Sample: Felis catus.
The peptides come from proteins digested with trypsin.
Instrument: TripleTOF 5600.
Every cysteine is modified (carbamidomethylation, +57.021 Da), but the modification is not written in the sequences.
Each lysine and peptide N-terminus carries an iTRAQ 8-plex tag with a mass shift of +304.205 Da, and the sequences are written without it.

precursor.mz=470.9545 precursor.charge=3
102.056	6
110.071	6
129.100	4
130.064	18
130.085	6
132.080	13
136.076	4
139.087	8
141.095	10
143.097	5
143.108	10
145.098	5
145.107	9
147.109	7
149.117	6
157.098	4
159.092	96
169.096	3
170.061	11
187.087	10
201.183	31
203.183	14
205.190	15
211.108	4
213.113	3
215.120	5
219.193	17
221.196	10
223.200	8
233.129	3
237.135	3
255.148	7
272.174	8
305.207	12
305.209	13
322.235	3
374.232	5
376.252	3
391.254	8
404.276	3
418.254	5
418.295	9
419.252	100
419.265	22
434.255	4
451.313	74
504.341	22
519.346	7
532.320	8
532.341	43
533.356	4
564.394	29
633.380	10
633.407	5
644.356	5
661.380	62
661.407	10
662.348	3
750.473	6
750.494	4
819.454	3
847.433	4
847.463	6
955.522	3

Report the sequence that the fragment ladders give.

Converting the precursor at m/z 470.9545 (3+) to neutral mass gives 1409.842 Da.

The y-ion series, read from the C-terminus, with a start of 19.018 (water plus a proton):
y1 451.313: +432.295 = K(+304.21)
y2 564.394: +113.081 = L/I
y3 750.473: +186.079 = W
Step from the last y ion to MH+: 660.38 = an open gap

Series: b; read from: N-terminus; start: a proton (1.007):
b(n) 419.252: +418.245 = perhaps N, or G + G, after taking off the terminal +304.21
b(n) 532.341: +113.089 = L/I
b(n) 661.380: +129.039 = E
b(n) 847.463: +186.083 = W
Remainder from the last b ion to MH+ minus water: 545.38 = perhaps K(+304.21) + L/I (order unknown)

Combined: {418.245}LEWLK. These steps give only the mass of each gap. Each L may be isoleucine.

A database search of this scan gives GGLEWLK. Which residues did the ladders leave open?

The gap of 418.245 is [iTRAQ8plex]-GG, calculated 418.248.
Peptide mass: 1409.849 Da (calculated).

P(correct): 98%
Peak identities:
  451.313 y_1
  564.394 y_2
  750.473 y_3
  419.252 b_2
  532.341 b_3
  661.380 b_4
  847.463 b_5
  391.254 a_2
  504.341 a_3
  633.380 a_4
  159.092 W immonium
  305.209 cleaved tag